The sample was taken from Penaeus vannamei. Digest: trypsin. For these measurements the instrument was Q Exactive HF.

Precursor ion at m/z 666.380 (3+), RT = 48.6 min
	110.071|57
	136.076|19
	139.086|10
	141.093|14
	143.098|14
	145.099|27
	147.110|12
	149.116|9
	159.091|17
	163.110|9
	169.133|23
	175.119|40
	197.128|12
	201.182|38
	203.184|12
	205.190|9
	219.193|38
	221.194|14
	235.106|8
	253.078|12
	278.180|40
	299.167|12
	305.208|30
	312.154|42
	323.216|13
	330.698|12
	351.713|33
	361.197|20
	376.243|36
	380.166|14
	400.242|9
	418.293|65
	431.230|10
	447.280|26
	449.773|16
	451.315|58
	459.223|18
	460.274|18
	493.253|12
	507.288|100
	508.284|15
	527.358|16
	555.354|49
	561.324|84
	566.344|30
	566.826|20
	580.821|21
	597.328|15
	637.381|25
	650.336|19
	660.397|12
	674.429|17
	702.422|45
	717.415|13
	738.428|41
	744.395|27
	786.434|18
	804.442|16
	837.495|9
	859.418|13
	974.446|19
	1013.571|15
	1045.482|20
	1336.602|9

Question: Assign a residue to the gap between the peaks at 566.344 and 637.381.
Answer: Taking the difference yields 71.037, in agreement with alanine (A), residue mass 71.037.

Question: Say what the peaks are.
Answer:
507.288: b6++
418.293: b1
451.315: y1
110.071: Imm-H
555.354: b2
702.422: b3
312.154: PVD internal
738.428: y4
278.180: b2++
351.713: b3++
566.344: y2
637.381: y3
169.133: PV-CO internal
580.821: b7++
459.223: FPVD internal
674.429: a3
527.358: a2
449.773: b5++
1013.571: b6
197.128: PV internal
837.495: y5
400.242: b4++

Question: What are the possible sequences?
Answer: [iTRAQ8plex]-LHFPVDFVTADK[iTRAQ8plex]
Confidence: almost certain